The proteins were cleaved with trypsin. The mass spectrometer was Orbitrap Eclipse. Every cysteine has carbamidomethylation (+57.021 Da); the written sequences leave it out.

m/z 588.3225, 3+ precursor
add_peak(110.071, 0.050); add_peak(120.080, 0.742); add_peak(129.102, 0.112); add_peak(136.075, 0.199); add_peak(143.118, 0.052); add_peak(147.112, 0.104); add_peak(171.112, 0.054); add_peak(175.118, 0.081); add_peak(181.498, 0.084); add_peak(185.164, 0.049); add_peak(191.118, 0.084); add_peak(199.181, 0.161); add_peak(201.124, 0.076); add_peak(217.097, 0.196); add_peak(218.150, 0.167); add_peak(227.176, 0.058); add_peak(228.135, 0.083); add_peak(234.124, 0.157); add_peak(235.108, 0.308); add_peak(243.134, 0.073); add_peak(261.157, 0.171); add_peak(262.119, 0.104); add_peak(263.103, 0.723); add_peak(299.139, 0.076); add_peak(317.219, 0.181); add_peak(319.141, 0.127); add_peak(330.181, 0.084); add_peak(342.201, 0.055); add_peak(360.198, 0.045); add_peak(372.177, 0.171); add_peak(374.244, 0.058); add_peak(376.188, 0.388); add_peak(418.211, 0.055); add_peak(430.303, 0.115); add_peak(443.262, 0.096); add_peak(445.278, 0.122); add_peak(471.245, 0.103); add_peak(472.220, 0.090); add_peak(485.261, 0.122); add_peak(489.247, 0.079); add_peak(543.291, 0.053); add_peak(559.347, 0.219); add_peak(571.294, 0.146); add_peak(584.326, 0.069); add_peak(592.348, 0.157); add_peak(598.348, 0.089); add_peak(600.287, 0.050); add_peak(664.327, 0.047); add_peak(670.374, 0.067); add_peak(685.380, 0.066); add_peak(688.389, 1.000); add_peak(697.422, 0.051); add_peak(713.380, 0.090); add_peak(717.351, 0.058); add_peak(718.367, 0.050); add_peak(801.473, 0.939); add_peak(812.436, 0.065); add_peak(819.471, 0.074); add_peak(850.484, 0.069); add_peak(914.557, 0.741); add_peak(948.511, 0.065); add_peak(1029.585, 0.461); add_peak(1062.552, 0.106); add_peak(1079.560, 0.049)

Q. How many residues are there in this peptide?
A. It contains 16 residues.

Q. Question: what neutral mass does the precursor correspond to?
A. 1761.946 Da, found by subtracting 1.00728 from the m/z and multiplying the difference by 3.

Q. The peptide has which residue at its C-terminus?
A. K, lysine.

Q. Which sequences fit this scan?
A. NFGVAVINENLFALNK [almost certain, 99%]

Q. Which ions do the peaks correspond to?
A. 120.08 = F immonium, 261.16 = y2, 592.35 = y5, 234.12 = a2, 571.29 = b6-17, 319.14 = b3, 445.28 = y4, 129.10 = y1-18, 1062.55 = y9, 262.12 = b2, 147.11 = y1, 472.22 = b5-17, 228.14 = int. GVA, 489.25 = b5, 819.47 = y7, 948.51 = y8, 374.24 = y3, 418.21 = b4

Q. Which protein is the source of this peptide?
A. Pyrophosphate--fructose 6-phosphate 1-phosphotransferase (PFKII, A0A125YKV6), residues 936 to 951.

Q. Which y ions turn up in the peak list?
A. y1, y2, y3, y4, y5, y7, y8 and y9.

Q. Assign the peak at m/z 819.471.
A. What appears at m/z 819.471 is y7, namely the last 7 residues (NLFALNK), charge 1+.